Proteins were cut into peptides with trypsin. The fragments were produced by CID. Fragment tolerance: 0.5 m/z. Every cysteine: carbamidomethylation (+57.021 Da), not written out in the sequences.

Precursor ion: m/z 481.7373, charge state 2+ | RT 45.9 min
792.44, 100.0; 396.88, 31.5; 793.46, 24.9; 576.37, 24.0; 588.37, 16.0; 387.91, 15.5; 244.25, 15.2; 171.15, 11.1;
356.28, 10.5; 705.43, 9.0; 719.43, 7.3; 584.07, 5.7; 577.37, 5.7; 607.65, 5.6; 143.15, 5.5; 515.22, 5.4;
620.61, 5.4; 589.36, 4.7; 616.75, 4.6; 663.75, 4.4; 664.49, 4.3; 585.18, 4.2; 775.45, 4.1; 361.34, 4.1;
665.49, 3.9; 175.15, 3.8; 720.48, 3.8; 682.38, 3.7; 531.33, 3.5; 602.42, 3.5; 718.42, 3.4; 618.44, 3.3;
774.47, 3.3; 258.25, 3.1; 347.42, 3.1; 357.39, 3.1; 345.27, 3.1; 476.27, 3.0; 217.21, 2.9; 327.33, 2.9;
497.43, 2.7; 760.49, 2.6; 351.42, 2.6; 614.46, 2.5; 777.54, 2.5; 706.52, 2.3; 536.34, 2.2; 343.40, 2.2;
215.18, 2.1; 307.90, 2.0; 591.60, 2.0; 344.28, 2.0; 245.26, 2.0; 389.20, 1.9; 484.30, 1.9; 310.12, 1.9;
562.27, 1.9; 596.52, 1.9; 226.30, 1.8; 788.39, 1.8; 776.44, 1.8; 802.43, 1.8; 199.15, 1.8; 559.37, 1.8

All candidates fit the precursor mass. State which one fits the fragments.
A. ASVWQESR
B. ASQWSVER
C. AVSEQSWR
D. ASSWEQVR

Best fit: C

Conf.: confident, 99%
What each peak is:
175.15 → y1+
361.34 → y2+
576.37 → y4+
705.43 → y5+
792.44 → y6+
396.88 → y6++
171.15 → b2+
258.25 → b3+
515.22 → b5+
602.42 → b6+
788.39 → b7+
774.47 → y6-H2O+
775.45 → y6-NH3+
387.91 → y6-H2O++
143.15 → a2+
577.37 → y4+ 13C
706.52 → y5+ 13C
776.44 → y6-NH3+ 13C
793.46 → y6+ 13C